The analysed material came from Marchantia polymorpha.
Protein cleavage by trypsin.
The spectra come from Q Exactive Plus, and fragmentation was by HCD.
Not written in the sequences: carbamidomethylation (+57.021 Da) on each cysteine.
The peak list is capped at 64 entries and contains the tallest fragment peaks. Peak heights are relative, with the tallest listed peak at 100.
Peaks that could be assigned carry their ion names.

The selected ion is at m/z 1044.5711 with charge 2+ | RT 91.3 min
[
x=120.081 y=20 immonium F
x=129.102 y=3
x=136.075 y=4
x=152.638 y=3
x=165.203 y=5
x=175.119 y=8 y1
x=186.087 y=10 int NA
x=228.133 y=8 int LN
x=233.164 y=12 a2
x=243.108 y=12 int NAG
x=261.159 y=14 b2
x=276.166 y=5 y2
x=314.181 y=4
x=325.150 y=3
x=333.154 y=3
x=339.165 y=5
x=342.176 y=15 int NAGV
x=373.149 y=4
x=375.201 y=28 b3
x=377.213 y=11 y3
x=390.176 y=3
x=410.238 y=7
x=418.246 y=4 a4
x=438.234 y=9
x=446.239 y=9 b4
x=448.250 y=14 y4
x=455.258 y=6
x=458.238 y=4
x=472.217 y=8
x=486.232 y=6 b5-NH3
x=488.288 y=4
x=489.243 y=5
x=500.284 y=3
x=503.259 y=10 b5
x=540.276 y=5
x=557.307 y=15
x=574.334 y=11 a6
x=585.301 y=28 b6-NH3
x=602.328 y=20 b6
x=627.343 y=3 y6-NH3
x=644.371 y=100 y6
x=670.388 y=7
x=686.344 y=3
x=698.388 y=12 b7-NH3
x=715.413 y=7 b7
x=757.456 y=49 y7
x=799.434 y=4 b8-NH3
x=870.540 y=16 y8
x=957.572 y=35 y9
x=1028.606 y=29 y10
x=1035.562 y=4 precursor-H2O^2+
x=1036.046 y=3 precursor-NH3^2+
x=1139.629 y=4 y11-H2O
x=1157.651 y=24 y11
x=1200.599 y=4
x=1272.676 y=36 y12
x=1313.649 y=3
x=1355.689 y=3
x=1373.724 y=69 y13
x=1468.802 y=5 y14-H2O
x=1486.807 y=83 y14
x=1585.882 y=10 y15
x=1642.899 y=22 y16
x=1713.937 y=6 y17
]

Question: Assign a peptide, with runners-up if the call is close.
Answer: FLNAGVLTDEASILPVATTR
Conf.: 99%

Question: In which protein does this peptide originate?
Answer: Phenylalanine ammonia-lyase (Mp_1g05220, A0AAF6ALP6), residues 131 to 150 (not unique: other genes encoding it, 2).

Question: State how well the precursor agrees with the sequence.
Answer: Computed m/z 1044.5704, giving +0.7 ppm error.